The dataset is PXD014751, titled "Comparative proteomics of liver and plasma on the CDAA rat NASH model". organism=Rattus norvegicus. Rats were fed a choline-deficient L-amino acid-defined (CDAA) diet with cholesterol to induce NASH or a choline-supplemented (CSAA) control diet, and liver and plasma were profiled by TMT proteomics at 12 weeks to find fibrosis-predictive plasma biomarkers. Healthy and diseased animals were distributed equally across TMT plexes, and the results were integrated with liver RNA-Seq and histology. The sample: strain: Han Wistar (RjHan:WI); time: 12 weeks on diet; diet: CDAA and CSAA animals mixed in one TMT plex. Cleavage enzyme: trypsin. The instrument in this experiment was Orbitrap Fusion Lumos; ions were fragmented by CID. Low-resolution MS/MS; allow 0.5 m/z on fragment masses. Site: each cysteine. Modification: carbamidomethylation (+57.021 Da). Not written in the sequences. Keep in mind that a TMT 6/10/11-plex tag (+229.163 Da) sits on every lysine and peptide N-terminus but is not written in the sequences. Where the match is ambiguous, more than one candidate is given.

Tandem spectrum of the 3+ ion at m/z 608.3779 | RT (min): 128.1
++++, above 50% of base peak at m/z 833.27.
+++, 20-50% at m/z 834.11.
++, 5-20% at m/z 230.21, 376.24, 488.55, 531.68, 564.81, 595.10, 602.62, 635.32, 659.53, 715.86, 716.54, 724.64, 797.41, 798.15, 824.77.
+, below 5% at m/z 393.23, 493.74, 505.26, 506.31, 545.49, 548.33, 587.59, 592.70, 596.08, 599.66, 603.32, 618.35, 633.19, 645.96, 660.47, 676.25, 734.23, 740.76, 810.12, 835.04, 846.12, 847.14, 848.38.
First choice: YLEVNKLEK
Conf.: 99%
Lower-ranked matches: none
Elemental formula: C76[13C]12H146N15[15N]3O22
Calculated monoisotopic mass: 1822.1173 Da
Mass error: -3.0 ppm
Explained intensity: 26%
Cleavages seen: 8 of 8
Source protein: Lumican (Lum, P51886)
Residues: 280-288
Taxon: Rattus norvegicus
Neutral mass: 1822.112 Da
Peptide ends: one end was not made by the enzyme
Residues the ladder does not order: none
Peak labels:
ion	m/z
y1	376.24
y2	505.26
y3	618.35
y4++	488.55
y5++	545.49
y6++	595.10
y7++	659.53
b1	393.23
b3	635.32
b5	848.38
b6++	603.32
b8++	724.64
p-H2O+++	602.62